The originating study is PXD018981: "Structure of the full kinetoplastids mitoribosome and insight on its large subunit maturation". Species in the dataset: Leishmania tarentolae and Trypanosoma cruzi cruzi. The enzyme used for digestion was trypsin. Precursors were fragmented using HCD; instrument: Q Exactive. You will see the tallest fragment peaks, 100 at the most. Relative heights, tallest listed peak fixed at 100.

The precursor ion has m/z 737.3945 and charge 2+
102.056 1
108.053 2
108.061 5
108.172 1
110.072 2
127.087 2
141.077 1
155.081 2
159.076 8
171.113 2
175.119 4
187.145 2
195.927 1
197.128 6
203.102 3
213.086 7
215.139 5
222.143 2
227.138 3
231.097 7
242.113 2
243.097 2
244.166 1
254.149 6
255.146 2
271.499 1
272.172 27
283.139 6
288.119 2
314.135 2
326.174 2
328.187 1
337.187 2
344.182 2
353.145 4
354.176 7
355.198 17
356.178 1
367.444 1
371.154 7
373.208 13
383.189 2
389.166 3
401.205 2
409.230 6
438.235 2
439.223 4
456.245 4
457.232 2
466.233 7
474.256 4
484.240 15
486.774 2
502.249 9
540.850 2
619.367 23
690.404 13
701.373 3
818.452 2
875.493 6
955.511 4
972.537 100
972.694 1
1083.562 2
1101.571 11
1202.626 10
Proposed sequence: TGLTEPGQAPLHPR - 0.99
Elemental formula: C64H104N20O20; Share of listed intensity explained: 82%; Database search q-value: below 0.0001; Protein match: Treble clef zinc finger domain-containing protein (LtaPh_1803400, A0A640KEX0); Location: 190-203; Neutral mass: 1472.774 Da; Order not shown by the fragments: T1-G2, L3-T4, G7-Q8, P10-L11
Peaks accounted for: 102.056 is immonium E, 110.072 is immonium H, 127.087 is int PG-CO, 155.081 is int PG, 159.076 is b(2), 171.113 is int GL, 175.119 is y(1), 187.145 is int LT-CO, 197.128 is int LT-H2O, 203.102 is int TE-CO, 213.086 is int TE-H2O, 215.139 is int LT, 231.097 is int TE, 244.166 is a(3), 254.149 is b(3)-H2O, 255.146 is y(2)-NH3, 272.172 is y(2), 283.139 is int PGQ, 326.174 is int LTE-H2O, 344.182 is int LTE, 354.176 is int PGQA, 355.198 is b(4)-H2O, 373.208 is b(4), 401.205 is int GLTE, 409.230 is y(3), 474.256 is a(5), 484.240 is b(5)-H2O, 486.774 is y(9)^2, 502.249 is b(5), 619.367 is y(5), 690.404 is y(6), 875.493 is y(8), 955.511 is y(9)-NH3, 972.537 is y(9), 1083.562 is y(10)-H2O, 1101.571 is y(10), 1202.626 is b(12)